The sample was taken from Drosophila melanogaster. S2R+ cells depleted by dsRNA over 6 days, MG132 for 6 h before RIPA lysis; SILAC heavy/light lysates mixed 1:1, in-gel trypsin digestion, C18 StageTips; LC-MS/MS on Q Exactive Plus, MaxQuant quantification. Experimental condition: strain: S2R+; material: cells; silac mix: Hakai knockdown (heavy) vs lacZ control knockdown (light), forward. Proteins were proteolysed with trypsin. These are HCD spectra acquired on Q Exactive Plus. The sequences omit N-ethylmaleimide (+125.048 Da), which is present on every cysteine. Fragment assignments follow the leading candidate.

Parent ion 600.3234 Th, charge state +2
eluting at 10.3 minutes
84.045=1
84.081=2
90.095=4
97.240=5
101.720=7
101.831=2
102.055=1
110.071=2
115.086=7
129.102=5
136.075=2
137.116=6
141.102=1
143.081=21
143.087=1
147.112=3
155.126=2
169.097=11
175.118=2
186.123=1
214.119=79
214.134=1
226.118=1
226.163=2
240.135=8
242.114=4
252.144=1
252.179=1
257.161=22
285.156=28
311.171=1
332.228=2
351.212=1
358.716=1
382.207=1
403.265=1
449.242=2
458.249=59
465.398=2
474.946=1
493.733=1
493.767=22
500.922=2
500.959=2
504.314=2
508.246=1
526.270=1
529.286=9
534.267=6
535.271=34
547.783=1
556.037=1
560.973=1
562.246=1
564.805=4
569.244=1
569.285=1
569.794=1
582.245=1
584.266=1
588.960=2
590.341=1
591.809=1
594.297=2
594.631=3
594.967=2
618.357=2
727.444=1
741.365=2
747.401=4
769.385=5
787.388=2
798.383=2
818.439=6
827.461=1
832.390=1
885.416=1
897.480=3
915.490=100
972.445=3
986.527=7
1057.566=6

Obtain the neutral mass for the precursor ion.
Computed: 1198.632 Da. Method: (m/z − 1.00728) × 2.

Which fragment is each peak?
y1 +K at 147.112 | y3 +GK at 332.228 | y4 +A at 403.265 | y5 +T at 504.314 | y6 +N at 618.357 | y7 +E at 747.401 | y8 +A at 818.439 | y9 +P at 915.490 | y9^2+ at 458.249 | y10 +A at 986.527 | y10^2+ at 493.767 | y11 +A at 1057.566 | y11^2+ at 529.286 | y12^2+ +A at 564.805 | b2 +AA at 143.081 | b3 +A at 214.119 | b4 +A at 285.156 | b5 +P at 382.207 | y1-H2O at 129.102 | y9-H2O at 897.480 | y9-H2O^2+ at 449.242 | a2 at 115.086 | a3 at 186.123 | a4 at 257.161 | precursor-NH3^2+ at 591.809 | internal-AP-CO at 141.102 | internal-AP at 169.097 | internal-AAP at 240.135 | internal-AAAP at 311.171 | internal-PAENTA at 584.266 | Imm-E-H2O at 84.045 | Imm-K-NH3 at 84.081 | Imm-E at 102.055

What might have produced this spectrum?
AAAAPAENTAGKK
Certainty: high